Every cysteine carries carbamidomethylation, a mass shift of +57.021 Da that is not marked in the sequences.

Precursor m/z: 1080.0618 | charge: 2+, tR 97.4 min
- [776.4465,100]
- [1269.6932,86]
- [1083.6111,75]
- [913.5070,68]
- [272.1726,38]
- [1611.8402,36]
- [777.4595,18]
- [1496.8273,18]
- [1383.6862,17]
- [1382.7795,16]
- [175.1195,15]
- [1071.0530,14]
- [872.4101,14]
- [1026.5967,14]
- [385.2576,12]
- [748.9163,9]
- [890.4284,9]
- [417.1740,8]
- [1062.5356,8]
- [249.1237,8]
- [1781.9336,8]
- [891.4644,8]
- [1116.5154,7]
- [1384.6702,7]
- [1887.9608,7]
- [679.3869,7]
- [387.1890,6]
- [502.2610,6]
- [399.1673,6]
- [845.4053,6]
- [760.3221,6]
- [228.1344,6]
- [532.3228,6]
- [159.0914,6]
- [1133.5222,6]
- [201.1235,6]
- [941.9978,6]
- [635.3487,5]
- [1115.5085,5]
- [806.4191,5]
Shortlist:
1. EFTGIDNLWGIHPFFIPR (confident)
Modified residues: none; Elemental formula: C105H147N25O25; Precursor mass error: +4.2 ppm; Intensity explained: 92%; Bond coverage: 15 of 17; Protein: Midasin (MDN1, Q9NU22); Position in protein: 1696-1713
Labelled peaks: immonium W at 159.0914 | y1+ at 175.1195 | int. NL at 228.1344 | a2+ at 249.1237 | y2+ at 272.1726 | y3+ at 385.2576 | int. TGID at 387.1890 | b4-H2O+ at 417.1740 | y4+ at 532.3228 | y10++ at 635.3487 | y5+ at 679.3869 | y12++ at 748.9163 | b7-NH3+ at 760.3221 | y6+ at 776.4465 | y13++ at 806.4191 | b8-H2O+ at 872.4101 | b8+ at 890.4284 | y15++ at 891.4644 | y7+ at 913.5070 | y16++ at 941.9978 | y8+ at 1026.5967 | p-H2O++ at 1071.0530 | y9+ at 1083.6111 | b10-H2O+ at 1115.5085 | b10-NH3+ at 1116.5154 | b10+ at 1133.5222 | y10+ at 1269.6932 | y11+ at 1382.7795 | b12+ at 1383.6862 | y12+ at 1496.8273 | y13+ at 1611.8402 | y15+ at 1781.9336 | b16+ at 1887.9608

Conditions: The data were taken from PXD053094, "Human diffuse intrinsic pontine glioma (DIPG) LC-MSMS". In terms of species, the sample is from Homo sapiens. Sample conditions: material: anti-Flag immunoprecipitate from whole-cell lysate; extract: Flag affinity pull-down, SDS-PAGE gel bands. The protein sample was treated with trypsin for digestion. Acquired on Q Exactive HF with HCD.